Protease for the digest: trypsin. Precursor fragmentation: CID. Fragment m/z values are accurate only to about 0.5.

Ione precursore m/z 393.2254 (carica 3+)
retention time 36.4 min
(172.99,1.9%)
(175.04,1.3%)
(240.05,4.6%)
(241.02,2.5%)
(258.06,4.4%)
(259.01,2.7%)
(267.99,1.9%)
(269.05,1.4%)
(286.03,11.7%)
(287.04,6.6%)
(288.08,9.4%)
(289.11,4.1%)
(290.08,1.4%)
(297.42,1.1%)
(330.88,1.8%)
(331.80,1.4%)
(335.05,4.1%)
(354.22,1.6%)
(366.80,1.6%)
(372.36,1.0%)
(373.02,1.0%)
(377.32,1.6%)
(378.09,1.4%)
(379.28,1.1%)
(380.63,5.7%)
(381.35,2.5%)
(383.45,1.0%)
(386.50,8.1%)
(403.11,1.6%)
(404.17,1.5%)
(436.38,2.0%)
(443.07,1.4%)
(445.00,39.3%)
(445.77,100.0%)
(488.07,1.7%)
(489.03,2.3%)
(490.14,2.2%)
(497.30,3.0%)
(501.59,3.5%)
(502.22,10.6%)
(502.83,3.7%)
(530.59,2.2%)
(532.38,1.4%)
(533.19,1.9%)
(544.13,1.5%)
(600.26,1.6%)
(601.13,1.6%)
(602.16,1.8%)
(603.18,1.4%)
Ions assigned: no assignments
Peptide candidates: no confident match
Observed mass: 1176.654 Da